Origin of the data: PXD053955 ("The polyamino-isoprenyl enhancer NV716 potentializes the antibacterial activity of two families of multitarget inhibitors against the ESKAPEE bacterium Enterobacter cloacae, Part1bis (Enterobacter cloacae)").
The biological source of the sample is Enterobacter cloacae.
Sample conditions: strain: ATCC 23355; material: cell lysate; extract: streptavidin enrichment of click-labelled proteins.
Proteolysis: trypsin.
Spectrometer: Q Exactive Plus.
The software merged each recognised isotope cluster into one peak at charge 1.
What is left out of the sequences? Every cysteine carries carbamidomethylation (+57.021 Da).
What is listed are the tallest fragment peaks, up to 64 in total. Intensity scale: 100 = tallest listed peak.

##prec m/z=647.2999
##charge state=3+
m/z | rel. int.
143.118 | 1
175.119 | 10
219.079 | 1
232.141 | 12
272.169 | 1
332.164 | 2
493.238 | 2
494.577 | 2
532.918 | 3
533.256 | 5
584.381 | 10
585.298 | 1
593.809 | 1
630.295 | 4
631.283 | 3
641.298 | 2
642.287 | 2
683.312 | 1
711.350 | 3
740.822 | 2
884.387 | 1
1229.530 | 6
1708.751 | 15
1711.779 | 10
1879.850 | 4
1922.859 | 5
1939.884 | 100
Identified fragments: y1 at 175.119; y2 at 232.141; y6 at 711.350; y13^3 at 532.918; y14 at 1711.779; b8^2 at 493.238; b10 at 1229.530; b14 at 1708.751; prec-H2O^3 at 641.298; prec at 1939.884; y13^3+i at 533.256
Candidate: LDDDRVRDEDVQHDGR
Estimated probability: 90%
PTMs: none; Formula: C76H122N28O32; Calculated monoisotopic mass: 1938.8780 Da; Explained intensity: 80%; Cleavages seen: 6 of 15; Organism: Enterobacter cloacae; Residues the ladder does not order: L1-D2, D4-D8, E9-D10, V11-D14